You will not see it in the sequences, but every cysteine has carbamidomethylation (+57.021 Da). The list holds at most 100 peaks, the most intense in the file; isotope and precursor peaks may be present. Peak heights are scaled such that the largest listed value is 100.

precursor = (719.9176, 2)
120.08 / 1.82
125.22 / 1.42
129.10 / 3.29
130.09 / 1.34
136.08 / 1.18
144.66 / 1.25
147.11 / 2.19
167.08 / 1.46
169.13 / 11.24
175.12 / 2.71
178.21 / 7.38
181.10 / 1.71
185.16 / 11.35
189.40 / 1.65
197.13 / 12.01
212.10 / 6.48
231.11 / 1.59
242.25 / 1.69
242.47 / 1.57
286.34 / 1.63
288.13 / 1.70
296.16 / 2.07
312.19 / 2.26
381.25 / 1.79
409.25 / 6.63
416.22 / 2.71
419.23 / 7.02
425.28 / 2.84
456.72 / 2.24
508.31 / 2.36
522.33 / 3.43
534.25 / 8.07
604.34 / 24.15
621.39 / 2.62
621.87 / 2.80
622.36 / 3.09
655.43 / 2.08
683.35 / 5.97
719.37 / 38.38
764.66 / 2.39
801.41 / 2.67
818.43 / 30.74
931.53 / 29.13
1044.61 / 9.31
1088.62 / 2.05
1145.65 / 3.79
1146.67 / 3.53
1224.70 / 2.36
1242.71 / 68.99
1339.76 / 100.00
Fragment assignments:
- y1 +R, 175.12
- y6, 604.34
- y8 +VN(deam), 818.43
- y9 +I, 931.53
- y10 +I, 1044.61
- y11 +T, 1145.65
- y12 +P, 1242.71
- y12^2, 621.87
- y13 +P, 1339.76
- b2 +VP, 197.13
- b5 +PTI, 508.31
- b6 +I, 621.39
- y8-17, 801.41
- y12-18, 1224.70
- a2, 169.13
- int PPT, 296.16
- int PTI, 312.19
- int PPTI, 409.25
- int PTII, 425.28
- int PPTII, 522.33
Sequence: VPPTIIVN(deam)SAGITR (confidence 98%)
Molecular formula: C64H111N17O20 | Mass error: +1.1 ppm | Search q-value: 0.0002 | Species: Trichoplusia ni | Residues the ladder does not order: V7-N8, S9-T13

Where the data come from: Organisms in this study: Spodoptera frugiperda and Trichoplusia ni. Sample conditions: strain: High Five; material: cells; extract: tryptic peptides, high pH reversed-phase prefractionated; method: MaxQuant Andromeda peak list, HCD FTMS. For digestion, trypsin was used. Note that fragments of known charge are reported as if singly charged.